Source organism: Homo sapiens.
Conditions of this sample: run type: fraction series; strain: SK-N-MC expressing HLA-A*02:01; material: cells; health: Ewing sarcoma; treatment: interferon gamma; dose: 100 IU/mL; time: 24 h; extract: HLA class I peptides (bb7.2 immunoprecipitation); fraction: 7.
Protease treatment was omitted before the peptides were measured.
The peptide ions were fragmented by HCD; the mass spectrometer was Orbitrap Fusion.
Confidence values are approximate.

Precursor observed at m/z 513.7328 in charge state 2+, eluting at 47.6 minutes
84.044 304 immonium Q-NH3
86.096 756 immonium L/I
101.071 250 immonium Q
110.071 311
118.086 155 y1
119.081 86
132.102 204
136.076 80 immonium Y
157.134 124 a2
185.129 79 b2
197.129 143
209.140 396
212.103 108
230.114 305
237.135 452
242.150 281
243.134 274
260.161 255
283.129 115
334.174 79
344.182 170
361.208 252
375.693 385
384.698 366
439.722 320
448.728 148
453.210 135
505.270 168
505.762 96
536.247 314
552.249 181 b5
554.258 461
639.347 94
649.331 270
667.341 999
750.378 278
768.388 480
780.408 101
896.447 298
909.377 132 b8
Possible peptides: {"ALM(ox)GYNDQV": "90%"}
Chemical formula: C43H67N11O16S
Theoretical neutral mass: 1025.4488 Da
Precursor mass error: +2.2 ppm
Share of listed intensity explained: 20%
Bonds covered: 3 of 8
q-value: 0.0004
Order taken from the database: A1-L2, M3-Y5, N6-Q8